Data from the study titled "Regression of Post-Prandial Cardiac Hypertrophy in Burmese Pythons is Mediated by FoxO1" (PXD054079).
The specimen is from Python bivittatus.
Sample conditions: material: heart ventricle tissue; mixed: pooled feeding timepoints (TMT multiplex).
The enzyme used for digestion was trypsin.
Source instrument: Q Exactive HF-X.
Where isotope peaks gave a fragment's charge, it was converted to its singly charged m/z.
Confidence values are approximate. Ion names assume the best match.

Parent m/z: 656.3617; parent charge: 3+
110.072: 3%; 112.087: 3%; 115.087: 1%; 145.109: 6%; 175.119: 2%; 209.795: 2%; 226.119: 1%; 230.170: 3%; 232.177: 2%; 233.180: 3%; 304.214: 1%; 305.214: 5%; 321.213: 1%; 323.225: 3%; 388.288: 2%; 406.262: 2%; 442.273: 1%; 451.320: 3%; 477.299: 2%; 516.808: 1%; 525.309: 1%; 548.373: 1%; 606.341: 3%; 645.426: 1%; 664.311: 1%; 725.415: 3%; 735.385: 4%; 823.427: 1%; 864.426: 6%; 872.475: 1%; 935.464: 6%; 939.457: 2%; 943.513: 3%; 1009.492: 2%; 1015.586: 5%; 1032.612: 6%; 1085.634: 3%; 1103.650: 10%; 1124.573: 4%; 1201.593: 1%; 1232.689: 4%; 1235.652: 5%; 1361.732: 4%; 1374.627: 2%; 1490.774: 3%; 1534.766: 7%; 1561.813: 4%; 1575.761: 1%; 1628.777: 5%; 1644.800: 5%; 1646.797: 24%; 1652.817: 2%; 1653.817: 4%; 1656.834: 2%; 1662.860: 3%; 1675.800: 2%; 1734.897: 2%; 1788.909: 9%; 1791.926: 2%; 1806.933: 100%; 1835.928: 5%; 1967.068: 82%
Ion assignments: 112.087 [Imm-R-NH3]; 304.214 [y2++]; 305.214 [tag ion]; 406.262 [b1]; 451.320 [y1]; 477.299 [b2]; 516.808 [y6++]; 606.341 [b3]; 735.385 [b4]; 864.426 [b5]; 935.464 [b6]; 1015.586 [y6-NH3]; 1032.612 [y6]; 1085.634 [y7-H2O]; 1103.650 [y7]; 1232.689 [y8]; 1361.732 [y9]; 1490.774 [y10]; 1561.813 [y11]; 1967.068 [precursor]
Assignment: (tmtpro)-TAEEEAPQAERK(tmtpro), very high, 99%
PTMs: a TMTpro tag on the N-terminus and a TMTpro tag on K12
Chemical formula: C71[13C]14H141N19[15N]4O29
Theoretical neutral mass: 1966.0617 Da
Cleavages seen: 8 of 11
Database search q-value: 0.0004
Precursor neutral mass: 1966.063 Da